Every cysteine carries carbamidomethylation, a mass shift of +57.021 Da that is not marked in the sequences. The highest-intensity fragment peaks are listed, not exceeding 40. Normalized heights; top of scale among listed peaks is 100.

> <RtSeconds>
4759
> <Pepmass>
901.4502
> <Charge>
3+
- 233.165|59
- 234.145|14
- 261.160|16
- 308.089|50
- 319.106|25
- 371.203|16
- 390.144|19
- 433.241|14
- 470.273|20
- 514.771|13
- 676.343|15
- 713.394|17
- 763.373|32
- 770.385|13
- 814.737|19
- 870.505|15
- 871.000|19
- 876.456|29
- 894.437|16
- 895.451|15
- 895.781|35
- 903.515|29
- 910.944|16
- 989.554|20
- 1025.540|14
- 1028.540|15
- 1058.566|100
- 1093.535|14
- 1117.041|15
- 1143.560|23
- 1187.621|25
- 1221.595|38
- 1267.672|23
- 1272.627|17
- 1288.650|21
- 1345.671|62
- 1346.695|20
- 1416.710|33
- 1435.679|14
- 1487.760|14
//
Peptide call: FISGLN(+0.98)HLAALEYEDSDIKDVHSK
How sure: moderate, 80%
Competing matches: nothing close
What each peak is: 234.15: y2; 371.20: y3; 470.27: y4; 713.39: y6; 1028.54: y9; 514.77: y9 2+; 1143.56: y10; 1272.63: y11; 1435.68: y12; 1221.60: y22 2+; 814.74: y22 3+; 261.16: b2; 770.39: b7; 1025.54: b10; 1267.67: b12; 1117.04: b20 2+; 233.17: a2; 895.45: precursor-H2O 3+; 895.78: precursor-NH3 3+

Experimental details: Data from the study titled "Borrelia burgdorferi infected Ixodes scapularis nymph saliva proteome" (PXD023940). Sample conditions: organism: Ixodes scapularis; material: saliva. Proteins were subjected to digestion with trypsin. These spectra were measured on Q Exactive.